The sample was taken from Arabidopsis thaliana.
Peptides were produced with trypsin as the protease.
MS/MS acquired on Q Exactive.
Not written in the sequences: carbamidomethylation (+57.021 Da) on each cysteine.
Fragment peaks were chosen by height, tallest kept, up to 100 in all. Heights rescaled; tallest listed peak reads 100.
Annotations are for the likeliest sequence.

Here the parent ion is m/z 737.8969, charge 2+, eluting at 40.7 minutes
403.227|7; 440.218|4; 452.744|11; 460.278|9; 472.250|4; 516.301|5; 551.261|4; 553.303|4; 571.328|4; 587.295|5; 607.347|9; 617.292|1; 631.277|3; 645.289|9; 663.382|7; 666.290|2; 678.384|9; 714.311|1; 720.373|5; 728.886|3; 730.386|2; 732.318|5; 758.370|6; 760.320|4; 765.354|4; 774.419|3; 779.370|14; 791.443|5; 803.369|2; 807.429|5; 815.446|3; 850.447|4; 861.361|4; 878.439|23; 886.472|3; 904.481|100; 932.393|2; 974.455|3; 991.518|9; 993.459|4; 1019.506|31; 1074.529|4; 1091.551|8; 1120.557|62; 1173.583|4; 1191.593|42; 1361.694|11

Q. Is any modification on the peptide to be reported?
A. No, none.

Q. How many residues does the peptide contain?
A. 14 amino acid residues.

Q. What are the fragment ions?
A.
m/z 452.744: y8^2
m/z 460.278: y4
m/z 553.303: b6-H2O
m/z 587.295: y11-H2O^2
m/z 607.347: y5
m/z 645.289: int(PEAFAE)
m/z 678.384: y6
m/z 728.886: parent-H2O^2
m/z 807.429: y7
m/z 886.472: y8-H2O
m/z 904.481: y8
m/z 1019.506: y9
m/z 1120.557: y10
m/z 1173.583: y11-H2O
m/z 1191.593: y11
m/z 1361.694: y13

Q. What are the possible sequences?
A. LGLATDPEAFAELK
Match probability: 0.99

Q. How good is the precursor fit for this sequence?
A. We calculate m/z 737.8930, so the error is +5.2 ppm.

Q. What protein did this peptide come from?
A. Chlorophyll a-b binding protein 2, chloroplastic (LHCB1.1, P0CJ48), residues 199 to 212 (shared; other genes: 8).

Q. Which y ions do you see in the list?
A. y4, y5, y6, y7, y8, y9, y10, y11 and y13.

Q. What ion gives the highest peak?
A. That's y8 at m/z 904.481, in other words the last 8 residues (PEAFAELK), charge 1+.